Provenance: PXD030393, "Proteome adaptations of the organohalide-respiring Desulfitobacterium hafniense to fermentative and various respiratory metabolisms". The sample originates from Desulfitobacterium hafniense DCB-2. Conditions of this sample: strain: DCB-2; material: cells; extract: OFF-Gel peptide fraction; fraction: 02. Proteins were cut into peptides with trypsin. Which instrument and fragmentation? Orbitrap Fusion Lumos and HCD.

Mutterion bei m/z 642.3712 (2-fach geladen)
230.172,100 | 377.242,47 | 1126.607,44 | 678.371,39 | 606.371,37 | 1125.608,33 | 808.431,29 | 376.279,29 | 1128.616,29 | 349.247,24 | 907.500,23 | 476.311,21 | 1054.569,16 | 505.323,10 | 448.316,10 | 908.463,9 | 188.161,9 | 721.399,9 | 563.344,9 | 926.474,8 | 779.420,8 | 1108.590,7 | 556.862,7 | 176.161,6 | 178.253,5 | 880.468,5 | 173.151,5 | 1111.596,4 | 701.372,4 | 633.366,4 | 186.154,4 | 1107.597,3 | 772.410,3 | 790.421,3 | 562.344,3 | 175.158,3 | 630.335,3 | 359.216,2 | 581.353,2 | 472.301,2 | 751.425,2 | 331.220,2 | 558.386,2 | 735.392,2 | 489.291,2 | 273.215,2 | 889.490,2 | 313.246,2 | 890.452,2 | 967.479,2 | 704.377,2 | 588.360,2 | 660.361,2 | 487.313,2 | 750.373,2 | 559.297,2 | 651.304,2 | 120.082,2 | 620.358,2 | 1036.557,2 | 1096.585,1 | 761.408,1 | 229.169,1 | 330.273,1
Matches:
  (+229.16)-FVSDTEK(+229.16) (firm, 99%)
Formula: C52[13C]8H96N10[15N]2O18
Calculated mass: 1282.7175 Da
Precursor mass error: +8.1 ppm
Intensity explained: 66%
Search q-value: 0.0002
Protein match: Tail fiber protein (Dhaf_4815, B8FZ58)
Protein positions: 36-42
Neutral mass: 1282.728 Da
Labelled peaks:
- y1 +K(+229.16), 376.279
- y2 +E, 505.323
- y3 +T, 606.371
- y4 +D, 721.399
- y5 +S, 808.431
- y6 +V, 907.500
- b1 +(+229.16)-F, 377.242
- b2 +V, 476.311
- b3 +S, 563.344
- b4 +D, 678.371
- b5 +T, 779.420
- b6 +E, 908.463
- y2-H2O, 487.313
- y3-H2O, 588.360
- y4-NH3, 704.377
- y5-H2O, 790.421
- y6-H2O, 889.490
- b4-H2O, 660.361
- b5-H2O, 761.408
- b6-H2O, 890.452
- a1, 349.247
- a2, 448.316
- a5, 751.425
- a6, 880.468
- parent-H2O^2, 633.366
- immonium F, 120.082
- tag ion, 230.172